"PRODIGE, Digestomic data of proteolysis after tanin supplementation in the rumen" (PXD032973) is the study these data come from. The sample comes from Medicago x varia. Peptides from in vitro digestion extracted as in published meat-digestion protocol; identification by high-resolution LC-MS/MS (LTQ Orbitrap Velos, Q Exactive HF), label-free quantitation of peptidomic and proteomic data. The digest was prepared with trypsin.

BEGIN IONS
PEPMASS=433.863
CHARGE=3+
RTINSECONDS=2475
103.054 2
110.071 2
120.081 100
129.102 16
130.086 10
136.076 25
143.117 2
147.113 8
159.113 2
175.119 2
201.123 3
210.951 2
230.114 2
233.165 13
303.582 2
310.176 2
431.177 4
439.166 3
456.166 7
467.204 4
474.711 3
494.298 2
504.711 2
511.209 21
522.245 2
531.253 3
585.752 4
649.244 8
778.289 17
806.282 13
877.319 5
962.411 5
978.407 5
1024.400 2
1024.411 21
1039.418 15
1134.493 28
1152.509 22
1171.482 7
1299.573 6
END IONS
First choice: FLFC[+57.0215]AEAIYK with a calcium ion in place of two protons (+37.947 Da); the site is not settled
Confidence in the match: 90%
Also possible: none found
Measured neutral mass: 1298.567 Da
Fragment annotation:
120.081	Imm-F
1134.493	y9-H2O
136.076	Imm-Y
1152.509	y9
511.209	y8-H2O^2+
778.289	a6
129.102	y1-H2O
1039.418	y8
233.165	a2
806.282	b6
130.086	y1-NH3
147.113	y1
1299.573	prec
877.319	b7
310.176	y2
494.298	y4